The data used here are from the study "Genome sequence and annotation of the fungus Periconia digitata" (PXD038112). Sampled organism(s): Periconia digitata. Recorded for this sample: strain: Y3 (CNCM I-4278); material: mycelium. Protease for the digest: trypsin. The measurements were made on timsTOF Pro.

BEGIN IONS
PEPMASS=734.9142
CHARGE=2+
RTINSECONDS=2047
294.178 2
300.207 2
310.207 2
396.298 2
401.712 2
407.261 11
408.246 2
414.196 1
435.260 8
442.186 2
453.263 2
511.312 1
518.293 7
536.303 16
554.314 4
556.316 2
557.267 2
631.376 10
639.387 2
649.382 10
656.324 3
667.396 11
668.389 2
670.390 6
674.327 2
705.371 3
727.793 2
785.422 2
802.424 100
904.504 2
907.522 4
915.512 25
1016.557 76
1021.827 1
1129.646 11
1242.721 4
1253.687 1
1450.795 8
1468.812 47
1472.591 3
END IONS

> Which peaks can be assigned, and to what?
705.371: y7, 802.424: y8 +P, 401.712: y8++, 915.512: y9 +L, 1016.557: y10 +T, 1129.646: y11 +I, 1242.721: y12 +L, 670.390: y13++ +P, 453.263: b4, 554.314: b5 +T, 667.396: b6 +L, 556.316: y11-H2O++, 435.260: b4-H2O, 536.303: b5-H2O, 649.382: b6-H2O, 904.504: b9-H2O, 1468.812: precursor

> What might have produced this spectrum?
EPLITLPASADLTK
Match confidence: almost certain, 99%

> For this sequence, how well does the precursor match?
Calculation gives m/z 734.9165, hence an error of -3.1 ppm.

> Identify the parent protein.
Protein SDS23 (PDIGIT_LOCUS12224, A0A9W4UNS4), residues 203 to 216.

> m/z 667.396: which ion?
m/z 667.396 corresponds to b6, i.e. the first 6 residues (EPLITL), charge 1+.